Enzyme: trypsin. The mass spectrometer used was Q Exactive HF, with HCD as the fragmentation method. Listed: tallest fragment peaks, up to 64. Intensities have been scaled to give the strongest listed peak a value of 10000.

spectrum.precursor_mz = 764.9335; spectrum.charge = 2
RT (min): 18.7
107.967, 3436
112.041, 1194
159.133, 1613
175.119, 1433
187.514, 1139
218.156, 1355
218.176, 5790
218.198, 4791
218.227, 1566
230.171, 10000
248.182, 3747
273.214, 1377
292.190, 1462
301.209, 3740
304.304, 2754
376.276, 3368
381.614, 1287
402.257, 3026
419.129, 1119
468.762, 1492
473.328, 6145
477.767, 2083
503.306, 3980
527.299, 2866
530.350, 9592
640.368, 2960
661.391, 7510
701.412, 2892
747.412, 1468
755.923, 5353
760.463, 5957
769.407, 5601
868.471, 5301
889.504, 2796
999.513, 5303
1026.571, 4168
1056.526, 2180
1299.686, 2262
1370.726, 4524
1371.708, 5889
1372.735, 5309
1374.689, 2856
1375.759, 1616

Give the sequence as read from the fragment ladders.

The precursor's neutral mass is 1527.852 Da, given m/z 764.9335 and charge 2+.

y series, read from the C-terminus, starting from water plus a proton (19.018):
y1 376.276: +357.258 = K(+229.16)
y2 473.328: +97.052 = P
y3 530.350: +57.022 = G
y4 661.391: +131.041 = M
y5 760.463: +99.072 = V
y6 889.504: +129.041 = E
y7 1026.571: +137.067 = H
Gap from the last y ion to MH+: 502.29 = perhaps C(+57.02) + L/I, or S + W, after taking off the terminal +229.16 (order unknown)

Stepping through the b ions from the N-terminus, beginning from a proton (1.007):
b1 301.209: +300.202 = A with the terminal +229.16
b2 402.257: +101.048 = T
b3 503.306: +101.049 = T
b4 640.368: +137.062 = H
b5 769.407: +129.039 = E
b6 868.471: +99.064 = V
b7 999.513: +131.042 = M
b8 1056.526: +57.013 = G
Delta mass, final b ion to full peptide (MH+ minus water): 454.32 = perhaps K(+229.16) + P (order unknown)

The peptide [TMT6plex]-ATTHEVMGPK[TMT6plex] is the match, with a theoretical mass of 1527.848 Da.

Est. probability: 0.99
Fragment assignments: 230.171 [cleaved tag], 273.214 [a1], 301.209 [b1], 376.276 [y1], 402.257 [b2], 473.328 [y2], 503.306 [b3], 530.350 [y3], 640.368 [b4], 661.391 [y4], 755.923 [precursor-H2O(2+)], 760.463 [y5], 769.407 [b5], 868.471 [b6], 889.504 [y6], 999.513 [b7], 1026.571 [y7], 1056.526 [b8]